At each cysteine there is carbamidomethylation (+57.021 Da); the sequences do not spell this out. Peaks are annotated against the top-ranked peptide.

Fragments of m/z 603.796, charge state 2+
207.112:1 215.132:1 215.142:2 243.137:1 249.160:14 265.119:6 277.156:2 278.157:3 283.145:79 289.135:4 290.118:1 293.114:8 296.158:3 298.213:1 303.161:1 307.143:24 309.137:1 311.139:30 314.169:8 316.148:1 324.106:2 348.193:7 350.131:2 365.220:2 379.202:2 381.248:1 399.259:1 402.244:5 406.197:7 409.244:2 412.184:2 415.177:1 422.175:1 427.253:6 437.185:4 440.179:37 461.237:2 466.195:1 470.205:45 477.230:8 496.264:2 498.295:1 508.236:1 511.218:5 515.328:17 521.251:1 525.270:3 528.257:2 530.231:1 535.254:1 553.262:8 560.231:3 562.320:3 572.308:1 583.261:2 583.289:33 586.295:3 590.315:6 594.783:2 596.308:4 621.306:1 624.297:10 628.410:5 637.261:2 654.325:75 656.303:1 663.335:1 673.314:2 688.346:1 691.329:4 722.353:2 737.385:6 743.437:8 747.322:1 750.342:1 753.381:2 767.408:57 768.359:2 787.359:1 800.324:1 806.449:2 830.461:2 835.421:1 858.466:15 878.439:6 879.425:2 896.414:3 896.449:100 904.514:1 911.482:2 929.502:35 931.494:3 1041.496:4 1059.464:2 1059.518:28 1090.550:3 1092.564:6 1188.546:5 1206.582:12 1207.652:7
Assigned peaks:
* 265.12 = int(YE-CO)
* 283.15 = a2
* 290.12 = y2-NH3
* 293.11 = int(YE)
* 296.16 = int(ELA-H2O)
* 298.21 = int(LAL)
* 307.14 = y2
* 311.14 = b2
* 314.17 = int(ELA)
* 406.20 = int(YEL)
* 412.18 = a3
* 427.25 = int(ELAL)
* 437.19 = int(LYC)
* 440.18 = b3
* 470.21 = y3
* 477.23 = int(YELA)
* 521.25 = y8-H2O^2
* 525.27 = a4
* 535.25 = b4-H2O
* 553.26 = b4
* 583.29 = y4
* 594.78 = precursor-H2O^2
* 596.31 = a5
* 624.30 = b5
* 654.33 = y5
* 737.39 = b6
* 767.41 = y6
* 878.44 = y7-H2O
* 879.43 = y7-NH3
* 896.45 = y7
* 1041.50 = y8-H2O
* 1059.52 = y8
* 1206.58 = precursor
Candidates:
- FYELALYCK [99%]
Monoisotopic mass: 1205.5791 Da
Matched intensity: 73%
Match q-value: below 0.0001
Protein match: Tetratricopeptide TPR_2 repeat protein (Amuc_0544, B2UP12)
Position in protein: 452-460
Organism: Akkermansia muciniphila
Neutral mass: 1205.577 Da
Order taken from the database: C8-K9
Looks chimeric with: LYADDILLNR (2+), giving b3 348.19, y3 402.24, y4 515.33, y5 628.41, b6 691.33, y6 743.44, y7 858.47, y8 929.50, y9 1092.56

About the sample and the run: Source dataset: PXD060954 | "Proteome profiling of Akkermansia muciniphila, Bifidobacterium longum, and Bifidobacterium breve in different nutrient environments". In terms of species, the sample is from Akkermansia muciniphila ATCC BAA-835. Sample details: strain: ATCC BAA-835; treatment: monoculture; medium: BHI base medium; material: cell pellet; time: 24 h. Digest: trypsin. Instrument for these spectra: timsTOF Pro.